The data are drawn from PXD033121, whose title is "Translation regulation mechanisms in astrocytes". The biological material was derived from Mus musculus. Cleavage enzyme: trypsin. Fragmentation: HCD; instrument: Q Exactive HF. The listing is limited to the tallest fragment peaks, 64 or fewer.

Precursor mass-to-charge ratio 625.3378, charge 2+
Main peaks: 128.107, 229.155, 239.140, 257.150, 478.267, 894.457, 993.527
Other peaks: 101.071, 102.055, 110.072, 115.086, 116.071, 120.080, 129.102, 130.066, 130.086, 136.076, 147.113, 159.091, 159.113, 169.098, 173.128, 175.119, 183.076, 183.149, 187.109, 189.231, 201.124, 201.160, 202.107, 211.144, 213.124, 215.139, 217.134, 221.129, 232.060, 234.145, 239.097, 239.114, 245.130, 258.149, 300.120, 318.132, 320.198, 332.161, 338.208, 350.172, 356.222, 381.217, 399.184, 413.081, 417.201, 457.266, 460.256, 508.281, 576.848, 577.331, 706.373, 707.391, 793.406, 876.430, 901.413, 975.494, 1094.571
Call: (+42.01)-ITVTSEVPFSK (confidence 85%)
Calculated monoisotopic mass: 1248.6602 Da
Error: +0.7 ppm
Matched intensity: 79%
Bonds covered: 10 of 10
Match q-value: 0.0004
From protein: Large ribosomal subunit protein eL22 (Rpl22, P67984)
Position in protein: 70-80
Measured neutral mass: 1248.661 Da
Annotation:
102.06  imm. E
120.08  imm. F
128.11  a1
129.10  y1-H2O
130.09  y1-NH3
147.11  y1
173.13  internal TV-CO
201.12  internal TV
217.13  internal PF-CO
229.16  a2
234.15  y2
239.14  b2-H2O
245.13  internal PF
257.15  b2
300.12  internal TSE-H2O
318.13  internal TSE
332.16  internal PFS
338.21  b3-H2O
356.22  b3
381.22  y3
417.20  internal VTSE
457.27  b4
460.26  y4-H2O
478.27  y4
577.33  y5
706.37  y6
793.41  y7
894.46  y8
993.53  y9
1094.57  y10